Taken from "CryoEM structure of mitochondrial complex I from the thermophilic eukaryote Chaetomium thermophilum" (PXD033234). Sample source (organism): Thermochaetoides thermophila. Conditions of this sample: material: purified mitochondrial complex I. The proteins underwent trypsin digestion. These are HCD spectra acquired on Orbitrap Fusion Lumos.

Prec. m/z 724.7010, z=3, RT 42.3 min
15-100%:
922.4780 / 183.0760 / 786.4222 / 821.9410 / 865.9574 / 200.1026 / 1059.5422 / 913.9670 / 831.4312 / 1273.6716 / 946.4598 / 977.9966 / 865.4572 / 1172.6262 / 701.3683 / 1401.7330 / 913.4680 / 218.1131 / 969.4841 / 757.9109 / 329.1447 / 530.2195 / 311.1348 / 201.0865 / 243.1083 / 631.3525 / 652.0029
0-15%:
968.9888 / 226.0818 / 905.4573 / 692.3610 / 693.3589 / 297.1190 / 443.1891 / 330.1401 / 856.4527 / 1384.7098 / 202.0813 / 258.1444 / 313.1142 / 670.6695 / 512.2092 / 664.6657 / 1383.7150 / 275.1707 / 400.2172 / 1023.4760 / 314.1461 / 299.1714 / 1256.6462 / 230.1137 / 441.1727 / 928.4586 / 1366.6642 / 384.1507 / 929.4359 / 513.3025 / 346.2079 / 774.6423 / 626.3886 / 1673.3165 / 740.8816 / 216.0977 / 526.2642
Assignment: [Acetyl]-SAQNSAGIQTLLDAEREAQK
Est. probability: 99%
Modified residues: acetylation on the N-terminus | Precursor error: -0.3 ppm | Matched intensity: 84% | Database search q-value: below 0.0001 | From protein: V-type proton ATPase subunit G (CTHT_0045530, G0S9E2) | Protein positions: 2-21 | Organism: Chaetomium thermophilum | Precursor neutral mass: 2171.081 Da | Order not fixed by the main ion series: S1-A2, A14-E15, R16-E17, Q19-K20
Labelled peaks: 922.4780 (y17(2+)) | 183.0760 (b2-18) | 786.4222 (y14(2+)) | 821.9410 (y15(2+)) | 865.9574 (y16(2+)+i) | 200.1026 (int(AQ)) | 1059.5422 (y9) | 913.9670 (y17-17(2+)) | 831.4312 (y7) | 1273.6716 (y11) | 946.4598 (y8) | 977.9966 (y18-17(2+)) | 865.4572 (y16(2+)) | 1172.6262 (y10) | 701.3683 (y12(2+)) | 1401.7330 (y12) | 913.4680 (y17-18(2+)) | 757.9109 (y13(2+)) | 329.1447 (b3) | 530.2195 (b5) | 311.1348 (b3-18) | 201.0865 (b2) | 243.1083 (int(QN)) | 631.3525 (y5) | 692.3610 (y12-18(2+)) | 443.1891 (b4) | 330.1401 (int(QNS)) | 856.4527 (y16-18(2+)) | 1384.7098 (y12-17) | 202.0813 (int(NS)) | 258.1444 (y2-17) | 512.2092 (b5-18) | 1383.7150 (y12-18) | 275.1707 (y2) | 400.2172 (int(GIQT)) | 314.1461 (int(AQN)) | 299.1714 (int(GIQ)) | 1256.6462 (y11-17) | 230.1137 (int(QT)) | 929.4359 (y8-17) | 346.2079 (y3) | 216.0977 (int(SAG))